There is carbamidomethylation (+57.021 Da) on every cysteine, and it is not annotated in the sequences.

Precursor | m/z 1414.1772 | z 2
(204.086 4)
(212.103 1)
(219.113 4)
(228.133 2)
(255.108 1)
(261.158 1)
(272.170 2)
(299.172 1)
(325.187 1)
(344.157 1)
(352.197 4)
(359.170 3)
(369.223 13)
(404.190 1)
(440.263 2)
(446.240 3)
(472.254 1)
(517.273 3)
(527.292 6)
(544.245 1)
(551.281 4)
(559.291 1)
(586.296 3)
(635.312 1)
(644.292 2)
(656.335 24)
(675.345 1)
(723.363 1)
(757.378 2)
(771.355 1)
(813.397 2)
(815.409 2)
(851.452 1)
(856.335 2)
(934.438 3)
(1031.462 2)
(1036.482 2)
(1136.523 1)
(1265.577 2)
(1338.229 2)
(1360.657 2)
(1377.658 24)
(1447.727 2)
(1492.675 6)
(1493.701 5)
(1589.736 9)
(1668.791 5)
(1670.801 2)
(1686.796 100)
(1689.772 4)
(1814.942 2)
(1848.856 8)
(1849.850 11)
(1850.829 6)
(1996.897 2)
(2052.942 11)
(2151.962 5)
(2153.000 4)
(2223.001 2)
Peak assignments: 272.170 [y_2 +PR]; 369.223 [y_3 +P]; 440.263 [y_4 +A]; 527.292 [y_5 +S]; 656.335 [y_6 +E]; 771.355 [y_7 +D]; 934.438 [y_8 +Y]; 1136.523 [y_10 +TT]; 1377.658 [y_12 +LQ]; 1492.675 [y_13 +D]; 1589.736 [y_14 +P]; 1686.796 [y_15 +P]; 1849.850 [y_16 +Y]; 1996.897 [y_17 +F]; 2153.000 [y_19 +VG]; 219.113 [b_2 +AF]; 446.240 [b_4 +IN]; 517.273 [b_5 +A]; 675.345 [b_7 +SA]; 352.197 [y_3-NH3]; 1360.657 [y_12-NH3]; 1668.791 [y_15-H2O]; 586.296 [b_6-H2O]; 757.378 [b_8-NH3]; 228.133 [int. IN]; 261.158 [int. FI]; 299.172 [int. INA]; 344.157 [int. NASA]; 551.281 [int. PPDLQ]
Proposed sequence: AFINASAVGFYPPDLQTTYDESAPPR
Estimated probability: 99%
Matched intensity: 76%
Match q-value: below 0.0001
Source protein: Sugar nucleotide epimerase related (A0A3Q0KDE7)
Protein positions: 107-132
Organism: Schistosoma mansoni

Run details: In terms of species, the sample is from Schistosoma mansoni. Conditions of this sample: material: male head; time: adult, 45 days after mouse infection; sex: male. The proteins had been digested by trypsin.